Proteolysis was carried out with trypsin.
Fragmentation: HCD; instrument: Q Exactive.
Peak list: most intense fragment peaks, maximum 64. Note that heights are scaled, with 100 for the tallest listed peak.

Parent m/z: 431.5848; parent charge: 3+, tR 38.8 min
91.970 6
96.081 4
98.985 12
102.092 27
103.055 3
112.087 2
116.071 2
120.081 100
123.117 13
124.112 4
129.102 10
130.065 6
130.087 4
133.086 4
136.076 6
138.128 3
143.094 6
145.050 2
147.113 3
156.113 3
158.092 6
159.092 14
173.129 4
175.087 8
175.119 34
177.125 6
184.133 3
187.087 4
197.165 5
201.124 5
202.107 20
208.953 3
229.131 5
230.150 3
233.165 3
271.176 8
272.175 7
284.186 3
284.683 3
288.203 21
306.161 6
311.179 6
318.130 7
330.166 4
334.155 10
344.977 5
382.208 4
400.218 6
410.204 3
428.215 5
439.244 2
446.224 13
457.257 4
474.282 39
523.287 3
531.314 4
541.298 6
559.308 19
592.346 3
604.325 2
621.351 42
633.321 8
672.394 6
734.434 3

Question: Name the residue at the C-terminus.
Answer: R (arginine).

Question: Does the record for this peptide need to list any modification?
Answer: No, none to report.

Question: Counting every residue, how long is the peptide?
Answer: Peptide length = 10 residues.

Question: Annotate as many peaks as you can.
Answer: 175.119 is y1 | 288.203 is y2 | 474.282 is y3 | 621.351 is y4 | 311.179 is y4(2+) | 734.434 is y5 | 230.150 is b2 | 446.224 is b4 | 559.308 is b5 | 672.394 is b6 | 158.092 is y1-NH3 | 271.176 is y2-NH3 | 457.257 is y3-NH3 | 229.131 is y3-NH3(2+) | 604.325 is y4-NH3 | 428.215 is b4-H2O | 541.298 is b5-H2O | 531.314 is a5 | 306.161 is int(FW-CO) | 318.130 is int(TTD) | 330.166 is int(TDL) | 334.155 is int(FW) | 112.087 is imm. R-NH3 | 120.081 is imm. F | 159.092 is imm. W

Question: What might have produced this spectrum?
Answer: KTTDLLFWLR (0.99)

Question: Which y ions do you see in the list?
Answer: y1, y2, y3, y4 and y5.

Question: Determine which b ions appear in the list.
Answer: b2, b4, b5 and b6.

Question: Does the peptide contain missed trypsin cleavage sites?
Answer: Yes, 1; the enzyme did not cut after K1.

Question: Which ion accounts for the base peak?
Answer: mz=120.081; ion=imm. F; description=the immonium ion of phenylalanine